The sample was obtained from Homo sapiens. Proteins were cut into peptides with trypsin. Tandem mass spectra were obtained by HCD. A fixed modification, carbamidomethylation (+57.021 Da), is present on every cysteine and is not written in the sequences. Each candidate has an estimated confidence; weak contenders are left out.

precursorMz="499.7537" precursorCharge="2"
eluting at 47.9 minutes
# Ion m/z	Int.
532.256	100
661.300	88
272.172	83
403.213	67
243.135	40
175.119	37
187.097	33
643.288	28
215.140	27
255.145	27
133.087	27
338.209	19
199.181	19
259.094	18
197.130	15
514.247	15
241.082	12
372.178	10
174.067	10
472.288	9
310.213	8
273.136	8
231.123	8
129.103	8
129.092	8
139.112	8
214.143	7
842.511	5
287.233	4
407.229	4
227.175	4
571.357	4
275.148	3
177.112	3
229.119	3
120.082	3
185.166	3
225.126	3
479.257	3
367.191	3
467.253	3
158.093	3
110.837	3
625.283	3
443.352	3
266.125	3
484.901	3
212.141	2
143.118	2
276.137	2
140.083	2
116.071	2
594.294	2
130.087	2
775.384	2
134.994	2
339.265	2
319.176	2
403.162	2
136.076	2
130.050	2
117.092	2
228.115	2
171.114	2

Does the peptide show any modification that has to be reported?
Yes, list cyclisation to pyroglutamate on the N-terminus.

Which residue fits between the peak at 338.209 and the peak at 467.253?
The separation is 129.044, consistent with glutamate (E) at residue mass 129.043.

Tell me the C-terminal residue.
The residue is arginine (R).

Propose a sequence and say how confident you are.
[-17.0265]-QLLEEMPR (confidence 0.99)

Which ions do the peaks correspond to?
175.119 [y1]; 272.172 [y2]; 403.213 [y3]; 532.256 [y4]; 661.300 [y5]; 225.126 [b2]; 338.209 [b3]; 467.253 [b4]; 158.093 [y1-NH3]; 255.145 [y2-NH3]; 514.247 [y4-H2O]; 643.288 [y5-H2O]; 197.130 [a2]; 310.213 [a3]; 199.181 [int. LL-CO]; 215.140 [int. LE-CO]; 227.175 [int. LL]; 241.082 [int. EE-H2O]; 243.135 [int. LE]; 259.094 [int. EE]; 372.178 [int. LEE]